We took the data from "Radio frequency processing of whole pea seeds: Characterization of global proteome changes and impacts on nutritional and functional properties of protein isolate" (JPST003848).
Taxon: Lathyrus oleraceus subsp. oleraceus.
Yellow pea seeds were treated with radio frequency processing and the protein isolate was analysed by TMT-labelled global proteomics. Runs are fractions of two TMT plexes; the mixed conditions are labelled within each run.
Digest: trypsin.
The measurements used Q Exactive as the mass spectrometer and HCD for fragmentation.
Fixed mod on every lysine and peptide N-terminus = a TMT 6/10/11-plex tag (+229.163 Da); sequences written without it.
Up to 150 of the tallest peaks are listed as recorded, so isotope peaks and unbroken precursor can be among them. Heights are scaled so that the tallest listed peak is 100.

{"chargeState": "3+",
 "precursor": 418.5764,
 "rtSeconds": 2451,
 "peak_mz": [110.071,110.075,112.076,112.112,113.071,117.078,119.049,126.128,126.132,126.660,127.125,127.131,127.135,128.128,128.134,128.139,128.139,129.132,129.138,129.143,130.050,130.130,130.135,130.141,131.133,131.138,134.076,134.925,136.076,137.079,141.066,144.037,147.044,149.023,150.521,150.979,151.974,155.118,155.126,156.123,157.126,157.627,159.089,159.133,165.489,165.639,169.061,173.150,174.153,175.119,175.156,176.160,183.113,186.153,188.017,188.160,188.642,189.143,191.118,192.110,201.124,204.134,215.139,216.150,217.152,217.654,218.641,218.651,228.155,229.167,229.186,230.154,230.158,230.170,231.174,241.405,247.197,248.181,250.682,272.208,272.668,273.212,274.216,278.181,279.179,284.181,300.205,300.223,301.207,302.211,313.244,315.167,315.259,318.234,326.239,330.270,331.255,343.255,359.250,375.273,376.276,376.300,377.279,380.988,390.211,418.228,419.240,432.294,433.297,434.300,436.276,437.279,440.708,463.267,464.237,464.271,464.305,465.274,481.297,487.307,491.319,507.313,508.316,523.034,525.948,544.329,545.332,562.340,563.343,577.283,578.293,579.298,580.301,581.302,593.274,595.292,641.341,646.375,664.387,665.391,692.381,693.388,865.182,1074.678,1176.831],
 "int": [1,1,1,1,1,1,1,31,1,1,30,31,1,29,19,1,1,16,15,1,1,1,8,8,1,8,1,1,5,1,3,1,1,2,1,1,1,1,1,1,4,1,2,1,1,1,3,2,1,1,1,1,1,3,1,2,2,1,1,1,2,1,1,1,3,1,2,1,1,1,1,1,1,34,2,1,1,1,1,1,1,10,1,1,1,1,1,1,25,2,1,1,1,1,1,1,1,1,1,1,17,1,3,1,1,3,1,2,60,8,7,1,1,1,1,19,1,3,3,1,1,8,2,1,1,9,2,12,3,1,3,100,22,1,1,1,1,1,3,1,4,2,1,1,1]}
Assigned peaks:
y1 +K 376.276
y1++ 188.642
y2 +G 433.297
y2++ 217.152
y3 +E 562.340
b1 +A 301.207
b2 +Y 464.271
b3 +D 579.298
b4 +L 692.381
y1-NH3 359.250
y3-H2O 544.329
y3-H2O++ 272.668
a1 273.212
a2 436.276
a4 664.387
immonium Y 136.076
tag ion 230.170
tag reporter 126.128
tag reporter 126.132
tag reporter 127.125
tag reporter 127.131
tag reporter 127.135
tag reporter 128.128
tag reporter 128.134
tag reporter 128.139
tag reporter 128.139
tag reporter 129.132
tag reporter 129.138
tag reporter 129.143
tag reporter 130.130
tag reporter 130.135
tag reporter 130.141
tag reporter 131.133
tag reporter 131.138
immonium Y M+1 137.079
y1++ M+1 189.143
y2++ M+1 217.654
tag ion M+1 231.174
a1 M+1 274.216
b1 M+1 302.211
y1 M+1 377.279
y2 M+1 434.300
a2 M+1 437.279
b2 M+1 465.274
y3-H2O M+1 545.332
y3 M+1 563.343
b3 M+1 580.301
b3 M+2 581.302
a4 M+1 665.391
b4 M+1 693.388
Possible sequences:
1) AYDLEGK | 99%
Monoisotopic mass: 1252.7069 Da; Precursor error: +0.4 ppm; Observed mass: 1252.707 Da